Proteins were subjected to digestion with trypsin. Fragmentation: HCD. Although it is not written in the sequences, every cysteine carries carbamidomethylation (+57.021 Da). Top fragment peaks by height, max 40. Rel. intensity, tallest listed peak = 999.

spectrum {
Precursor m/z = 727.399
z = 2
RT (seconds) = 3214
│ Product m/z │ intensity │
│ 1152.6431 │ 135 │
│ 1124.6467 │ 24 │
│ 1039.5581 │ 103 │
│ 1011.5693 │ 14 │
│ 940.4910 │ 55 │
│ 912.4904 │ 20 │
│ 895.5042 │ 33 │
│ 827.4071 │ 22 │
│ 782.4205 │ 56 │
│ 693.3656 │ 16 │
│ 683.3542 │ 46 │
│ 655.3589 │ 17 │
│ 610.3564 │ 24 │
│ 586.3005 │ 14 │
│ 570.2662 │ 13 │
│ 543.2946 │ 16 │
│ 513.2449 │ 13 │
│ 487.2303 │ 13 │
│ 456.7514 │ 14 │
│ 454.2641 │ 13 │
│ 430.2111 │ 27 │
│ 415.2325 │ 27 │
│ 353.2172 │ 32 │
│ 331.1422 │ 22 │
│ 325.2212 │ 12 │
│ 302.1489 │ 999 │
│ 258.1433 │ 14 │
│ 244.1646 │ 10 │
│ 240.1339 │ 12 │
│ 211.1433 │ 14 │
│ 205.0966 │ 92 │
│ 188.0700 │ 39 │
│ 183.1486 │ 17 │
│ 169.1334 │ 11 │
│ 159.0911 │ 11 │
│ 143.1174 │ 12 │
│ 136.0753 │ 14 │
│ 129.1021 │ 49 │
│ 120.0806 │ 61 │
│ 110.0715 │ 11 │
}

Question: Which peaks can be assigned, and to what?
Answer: 205.0966 -> y1, 302.1489 -> y2, 415.2325 -> y3, 258.1433 -> b2, 454.2641 -> b4, 610.3564 -> b6, 827.4071 -> b8, 940.4910 -> b9, 1039.5581 -> b10, 1152.6431 -> b11, 240.1339 -> b2-H2O, 912.4904 -> a9, 1011.5693 -> a10, 1124.6467 -> a11, 183.1486 -> internal-IP-CO, 211.1433 -> internal-IP, 331.1422 -> internal-CGI, 353.2172 -> internal-PVGV, 430.2111 -> internal-VCGI, 513.2449 -> internal-PVGVC, 570.2662 -> internal-PVGVCG, 159.0911 -> imm. W

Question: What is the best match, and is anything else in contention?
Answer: KEPVGVCGIVIPW (prob. 99%)